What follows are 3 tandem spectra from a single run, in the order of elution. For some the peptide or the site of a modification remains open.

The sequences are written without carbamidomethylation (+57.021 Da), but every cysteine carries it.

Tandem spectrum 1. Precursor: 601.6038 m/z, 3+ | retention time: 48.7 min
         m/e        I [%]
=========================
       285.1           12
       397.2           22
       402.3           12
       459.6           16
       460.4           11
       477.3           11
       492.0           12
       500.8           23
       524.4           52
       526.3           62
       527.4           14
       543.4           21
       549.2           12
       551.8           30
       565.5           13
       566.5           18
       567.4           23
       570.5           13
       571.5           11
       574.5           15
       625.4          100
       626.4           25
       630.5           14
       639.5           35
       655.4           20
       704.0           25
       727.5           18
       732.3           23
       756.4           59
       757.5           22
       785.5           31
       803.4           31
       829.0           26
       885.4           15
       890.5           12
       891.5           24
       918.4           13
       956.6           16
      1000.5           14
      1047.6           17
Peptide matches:
1) IRDTDMADEMVQ[Deamidated]YSK (99%)
Calculated monoisotopic mass: 1801.7863 Da
Cleavages seen: 9 of 14
What each peak is:
397.2 → y3
402.3 → b7^2+
459.6 → b8^2+
500.8 → y8^2+
524.4 → b9^2+
526.3 → y4
527.4 → y4 iso1
625.4 → y5
626.4 → y5 iso1
630.5 → b11-H2O^2+
639.5 → b11^2+
704.0 → b12^2+
732.3 → b6
756.4 → y6
757.5 → y6 iso1
785.5 → b13^2+
803.4 → b7
829.0 → b14^2+
885.4 → y7
918.4 → b8
1000.5 → y8
1047.6 → b9

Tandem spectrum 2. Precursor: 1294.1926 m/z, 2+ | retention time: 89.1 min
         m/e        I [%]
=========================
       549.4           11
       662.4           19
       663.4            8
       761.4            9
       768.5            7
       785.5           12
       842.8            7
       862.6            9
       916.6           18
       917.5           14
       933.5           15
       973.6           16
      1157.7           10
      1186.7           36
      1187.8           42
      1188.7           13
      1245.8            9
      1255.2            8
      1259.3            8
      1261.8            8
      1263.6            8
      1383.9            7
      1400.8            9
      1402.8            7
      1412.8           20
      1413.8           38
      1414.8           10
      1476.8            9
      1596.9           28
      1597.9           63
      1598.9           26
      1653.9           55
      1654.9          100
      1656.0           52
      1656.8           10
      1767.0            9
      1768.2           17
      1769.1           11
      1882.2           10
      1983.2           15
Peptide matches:
1) YLNTLTNLGPSPEPNLTVLWSTR at M+1 (50%)
2) YLNTLTNLGPSPEPN[Deamidated]LTVLWSTR (35%)
What each peak is (first sequence):
549.4 → y4
662.4 → y5
663.4 → y5 iso1
761.4 → y6
862.6 → y7
916.6 → b8-NH3
933.5 → b8
973.6 → b9-NH3
1157.7 → b11-NH3
1186.7 → y10
1383.9 → b13-NH3
1400.8 → b13
1412.8 → y12
1596.9 → y14
1653.9 → y15
1767.0 → y16

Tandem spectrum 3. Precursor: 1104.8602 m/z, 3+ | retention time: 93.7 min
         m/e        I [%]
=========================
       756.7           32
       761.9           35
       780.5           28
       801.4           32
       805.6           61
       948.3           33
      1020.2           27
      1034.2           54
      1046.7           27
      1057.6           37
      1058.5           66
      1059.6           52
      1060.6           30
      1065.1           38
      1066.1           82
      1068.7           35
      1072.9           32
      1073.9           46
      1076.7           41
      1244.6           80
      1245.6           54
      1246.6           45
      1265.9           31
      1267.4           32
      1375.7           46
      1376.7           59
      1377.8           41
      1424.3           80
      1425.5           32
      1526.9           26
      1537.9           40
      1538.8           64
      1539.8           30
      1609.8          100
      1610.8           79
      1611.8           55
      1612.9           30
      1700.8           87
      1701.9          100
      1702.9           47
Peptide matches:
1) DRDIAMVFQNYALYPHMSVYDNMAFGLK at M+3 (55%)
2) DRDIAMVFQN[Deamidated]YALYPHMSVYDNMAFGLK at M+2 (30%)
3) none of these (15%)
What each peak is (first sequence):
780.5 → y7
801.4 → b7
805.6 → y14^2+
1058.5 → y9
1059.6 → y9 iso1
1244.6 → y11
1245.6 → y11 iso1
1265.9 → b21^2+
1375.7 → y12
1537.9 → b13
1609.8 → y14
1610.8 → y14 iso1
1700.8 → b14
1701.9 → b14 iso1

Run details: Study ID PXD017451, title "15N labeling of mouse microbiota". Conditions of this sample: organism: Mus musculus gut microbiota; material: stool; treatment: 15N-labelled diet; mixture: labelled sample plus unlabelled day 0 reference. The digesting enzyme was trypsin. MS instrument: LTQ Orbitrap Elite | fragmentation: CID. MS2 resolution: low (0.5 m/z tolerance).